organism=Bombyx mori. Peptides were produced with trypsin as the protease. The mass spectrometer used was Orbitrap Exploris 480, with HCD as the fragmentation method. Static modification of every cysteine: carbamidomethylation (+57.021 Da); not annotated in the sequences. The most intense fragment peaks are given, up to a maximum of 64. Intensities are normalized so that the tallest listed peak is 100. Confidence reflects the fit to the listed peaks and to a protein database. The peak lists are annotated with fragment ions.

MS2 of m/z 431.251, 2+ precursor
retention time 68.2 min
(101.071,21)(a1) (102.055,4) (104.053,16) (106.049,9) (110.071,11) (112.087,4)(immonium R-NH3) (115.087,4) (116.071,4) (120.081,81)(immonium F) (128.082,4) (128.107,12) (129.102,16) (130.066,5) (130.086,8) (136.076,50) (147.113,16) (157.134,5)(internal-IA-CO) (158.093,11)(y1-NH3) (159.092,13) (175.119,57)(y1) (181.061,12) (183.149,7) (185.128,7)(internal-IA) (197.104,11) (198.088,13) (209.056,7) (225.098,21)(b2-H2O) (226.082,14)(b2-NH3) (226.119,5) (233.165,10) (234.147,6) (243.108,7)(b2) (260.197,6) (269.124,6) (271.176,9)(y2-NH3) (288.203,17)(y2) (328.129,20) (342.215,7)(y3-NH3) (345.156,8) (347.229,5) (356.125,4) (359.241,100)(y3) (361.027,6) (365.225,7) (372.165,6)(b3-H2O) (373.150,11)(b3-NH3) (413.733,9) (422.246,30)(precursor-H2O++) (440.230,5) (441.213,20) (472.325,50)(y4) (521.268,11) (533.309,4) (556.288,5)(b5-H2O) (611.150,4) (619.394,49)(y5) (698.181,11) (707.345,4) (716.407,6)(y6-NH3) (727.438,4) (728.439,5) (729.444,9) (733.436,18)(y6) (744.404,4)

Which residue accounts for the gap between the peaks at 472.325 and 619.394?
The residue matching the gap of 147.069 is phenylalanine (F), residue mass 147.068.

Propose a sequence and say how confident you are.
{"QNFIALR": 0.99}